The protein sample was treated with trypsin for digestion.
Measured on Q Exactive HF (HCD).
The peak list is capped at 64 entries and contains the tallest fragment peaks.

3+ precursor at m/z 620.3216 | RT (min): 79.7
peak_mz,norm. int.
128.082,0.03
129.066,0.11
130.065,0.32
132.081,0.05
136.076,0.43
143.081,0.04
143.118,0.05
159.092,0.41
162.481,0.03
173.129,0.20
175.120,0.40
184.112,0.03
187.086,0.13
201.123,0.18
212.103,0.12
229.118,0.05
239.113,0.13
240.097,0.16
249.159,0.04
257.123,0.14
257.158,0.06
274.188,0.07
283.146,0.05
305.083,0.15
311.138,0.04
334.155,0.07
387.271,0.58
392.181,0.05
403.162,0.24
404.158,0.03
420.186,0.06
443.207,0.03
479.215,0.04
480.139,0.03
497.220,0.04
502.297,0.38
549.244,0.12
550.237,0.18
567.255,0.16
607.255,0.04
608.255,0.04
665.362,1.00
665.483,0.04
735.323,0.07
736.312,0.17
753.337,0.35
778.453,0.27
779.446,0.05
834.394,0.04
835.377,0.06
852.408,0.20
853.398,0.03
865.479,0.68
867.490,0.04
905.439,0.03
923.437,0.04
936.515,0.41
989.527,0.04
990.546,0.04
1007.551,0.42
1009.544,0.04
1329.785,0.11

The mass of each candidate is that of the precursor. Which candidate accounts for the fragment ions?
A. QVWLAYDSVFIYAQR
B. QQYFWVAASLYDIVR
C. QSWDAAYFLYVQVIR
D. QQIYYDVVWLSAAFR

B fits best. Ion matches (b and y): 1 for A, 15 for B, 2 for C and 2 for D.

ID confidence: 99%
Peak annotations:
665.362: y5+
865.479: y7+
387.271: y3+
136.076: immonium Y
1007.551: y9+
936.515: y8+
159.092: immonium W
175.120: y1+
502.297: y4+
753.337: b5+
778.453: y6+
403.162: b3-NH3+
852.408: b6+
173.129: SL-CO internal
201.123: SL internal
550.237: b4-NH3+
736.312: b5-NH3+
240.097: b2-NH3+
567.255: b4+
257.123: b2+
239.113: b2-H2O+
549.244: b4-H2O+
334.155: FW internal
735.323: b5-H2O+
274.188: y2+
257.158: y2-NH3+
420.186: b3+
835.377: b6-NH3+
229.118: DI internal
283.146: YF-CO internal
392.181: LYD internal
923.437: b7+
479.215: SLYD internal
497.220: YFW internal
989.527: y9-H2O+
143.081: AA internal
834.394: b6-H2O+
311.138: YF internal
905.439: b7-H2O+